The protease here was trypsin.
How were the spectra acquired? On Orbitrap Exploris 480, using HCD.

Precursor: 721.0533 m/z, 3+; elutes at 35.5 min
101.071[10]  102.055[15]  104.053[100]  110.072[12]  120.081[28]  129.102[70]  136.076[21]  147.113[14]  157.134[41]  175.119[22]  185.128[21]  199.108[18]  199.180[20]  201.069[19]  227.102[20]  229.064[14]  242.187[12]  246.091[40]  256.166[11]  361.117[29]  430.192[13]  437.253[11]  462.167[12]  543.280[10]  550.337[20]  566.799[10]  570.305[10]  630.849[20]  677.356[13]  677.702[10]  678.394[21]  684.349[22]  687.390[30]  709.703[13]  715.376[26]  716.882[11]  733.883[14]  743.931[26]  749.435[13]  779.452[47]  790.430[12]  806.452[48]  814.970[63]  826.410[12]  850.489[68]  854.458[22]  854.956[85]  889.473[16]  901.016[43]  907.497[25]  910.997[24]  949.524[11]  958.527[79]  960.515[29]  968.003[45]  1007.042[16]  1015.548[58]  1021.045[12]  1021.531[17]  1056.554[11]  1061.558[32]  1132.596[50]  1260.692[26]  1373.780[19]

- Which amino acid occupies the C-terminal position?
  Residue: lysine (K).

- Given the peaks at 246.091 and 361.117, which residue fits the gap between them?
  The observed gap, 115.026, agrees with the residue mass of aspartate (D), 115.027.

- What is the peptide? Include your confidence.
  * MNDTAAAILKATAALRDGTEK (prob. 0.90)

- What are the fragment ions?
  102.055 -> immonium E, 104.053 -> immonium M, 129.102 -> y1-H2O, 147.113 -> y1, 229.064 -> b2-NH3, 242.187 -> int LK, 246.091 -> b2, 256.166 -> int AAI, 361.117 -> b3, 462.167 -> b4, 566.799 -> y11^2, 630.849 -> y12^2, 687.390 -> y13^2, 715.376 -> precursor-NH3^3, 743.931 -> y14^2, 779.452 -> y15^2, 806.452 -> y16-NH3^2, 814.970 -> y16^2, 850.489 -> y17^2, 889.473 -> y8, 901.016 -> y18^2, 949.524 -> y19-H2O^2, 958.527 -> y19^2, 960.515 -> y9, 1007.042 -> y20-NH3^2, 1015.548 -> y20^2, 1061.558 -> y10, 1132.596 -> y11, 1260.692 -> y12, 1373.780 -> y13
Probable second peptide in the scan: AIDTLKLEGDEATGAQIVYR (3+), giving 175.119 -> y1, 185.128 -> b2, 437.253 -> y3, 550.337 -> y4, 678.394 -> y5, 749.435 -> y6, 907.497 -> y8, 1056.554 -> b10